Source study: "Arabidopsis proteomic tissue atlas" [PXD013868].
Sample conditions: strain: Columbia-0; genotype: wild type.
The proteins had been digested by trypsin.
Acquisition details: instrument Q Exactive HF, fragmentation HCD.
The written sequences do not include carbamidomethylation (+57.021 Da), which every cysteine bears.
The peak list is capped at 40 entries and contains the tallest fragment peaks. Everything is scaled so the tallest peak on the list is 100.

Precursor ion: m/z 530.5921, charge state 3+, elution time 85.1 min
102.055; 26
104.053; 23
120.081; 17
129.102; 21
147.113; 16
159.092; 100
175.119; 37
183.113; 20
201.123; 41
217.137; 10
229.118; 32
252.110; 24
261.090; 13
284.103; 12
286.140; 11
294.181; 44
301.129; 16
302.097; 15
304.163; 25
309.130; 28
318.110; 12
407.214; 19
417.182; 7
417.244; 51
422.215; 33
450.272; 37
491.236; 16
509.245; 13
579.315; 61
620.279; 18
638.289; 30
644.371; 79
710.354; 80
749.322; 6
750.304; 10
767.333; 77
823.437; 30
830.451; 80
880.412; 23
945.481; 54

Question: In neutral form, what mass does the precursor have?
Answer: The m/z less the proton mass (1.00728), all multiplied by 3, is 1588.754 Da.

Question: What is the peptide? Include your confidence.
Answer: NHGISEELMEGVFK - 0.99

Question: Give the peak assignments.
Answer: 102.055 is imm. E, 104.053 is imm. M, 120.081 is imm. F, 129.102 is y1-H2O, 147.113 is y1, 183.113 is IS-H2O internal, 201.123 is IS internal, 252.110 is b2, 261.090 is ME internal, 286.140 is EGV internal, 294.181 is y2, 309.130 is b3, 318.110 is MEG internal, 417.182 is MEGV internal, 422.215 is b4, 450.272 is y4, 491.236 is b5-H2O, 509.245 is b5, 579.315 is y5, 620.279 is b6-H2O, 638.289 is b6, 710.354 is y6, 749.322 is b7-H2O, 750.304 is b7-NH3, 767.333 is b7, 823.437 is y7, 880.412 is b8

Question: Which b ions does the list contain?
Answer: b2, b3, b4, b5, b6, b7 and b8.

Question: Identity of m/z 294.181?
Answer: The identity of the m/z 294.181 peak is y2: the last 2 residues (FK), charge 1+.

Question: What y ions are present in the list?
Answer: y1, y2, y4, y5, y6 and y7.